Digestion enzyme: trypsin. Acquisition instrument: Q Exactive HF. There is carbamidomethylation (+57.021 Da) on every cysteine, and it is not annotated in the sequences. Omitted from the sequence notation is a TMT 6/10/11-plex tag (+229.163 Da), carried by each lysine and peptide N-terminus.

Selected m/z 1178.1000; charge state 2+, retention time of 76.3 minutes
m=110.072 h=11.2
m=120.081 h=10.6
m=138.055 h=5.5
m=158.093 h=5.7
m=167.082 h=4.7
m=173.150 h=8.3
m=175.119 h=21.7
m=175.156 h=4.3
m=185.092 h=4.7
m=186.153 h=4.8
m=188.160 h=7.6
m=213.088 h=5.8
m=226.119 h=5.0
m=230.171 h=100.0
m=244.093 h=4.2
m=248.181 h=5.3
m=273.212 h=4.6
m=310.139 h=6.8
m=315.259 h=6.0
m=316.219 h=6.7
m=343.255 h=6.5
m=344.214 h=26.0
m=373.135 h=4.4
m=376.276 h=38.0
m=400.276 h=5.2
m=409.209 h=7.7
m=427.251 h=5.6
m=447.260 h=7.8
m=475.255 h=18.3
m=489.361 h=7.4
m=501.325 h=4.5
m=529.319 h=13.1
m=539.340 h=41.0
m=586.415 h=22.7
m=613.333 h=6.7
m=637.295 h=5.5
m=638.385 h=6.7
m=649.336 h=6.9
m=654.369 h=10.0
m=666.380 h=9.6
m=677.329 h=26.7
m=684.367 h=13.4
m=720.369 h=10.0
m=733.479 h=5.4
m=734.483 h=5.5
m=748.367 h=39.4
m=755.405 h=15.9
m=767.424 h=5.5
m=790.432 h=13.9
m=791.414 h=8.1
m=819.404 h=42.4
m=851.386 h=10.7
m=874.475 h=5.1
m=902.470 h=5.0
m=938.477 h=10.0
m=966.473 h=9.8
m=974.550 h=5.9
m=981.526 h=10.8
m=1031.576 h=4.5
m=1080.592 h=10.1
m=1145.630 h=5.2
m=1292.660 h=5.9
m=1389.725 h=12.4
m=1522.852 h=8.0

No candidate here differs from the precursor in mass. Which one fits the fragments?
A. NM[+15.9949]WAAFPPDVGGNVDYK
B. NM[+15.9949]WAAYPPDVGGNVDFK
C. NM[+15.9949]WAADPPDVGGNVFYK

Option A: NM[+15.9949]WAAFPPDVGGNVDYK. In terms of matched b and y ions, the counts are 12 for A, 5 for B and 6 for C.

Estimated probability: 90%
Lower-ranked matches: NMW[+15.9949]AAFPPDVGGNVDYK - 10%
Peaks accounted for under the best match:
ion	m/z
imm F	120.081
cleaved tag	230.171
int. PPD	310.139
a1+	316.219
b1+	344.214
y1+	376.276
int. PPDV	409.209
b2-CH4SO+	427.251
y2+	539.340
b3-CH4SO+	613.333
a3+	649.336
y3+	654.369
b3+	677.329
b4-CH4SO+	684.367
a4+	720.369
b4+	748.367
b5-CH4SO+	755.405
a5+	791.414
b5+	819.404
b6-CH4SO+	902.470
a6+	938.477
b6+	966.473
y7+	981.526
y8+	1080.592
y10+	1292.660
y11+	1389.725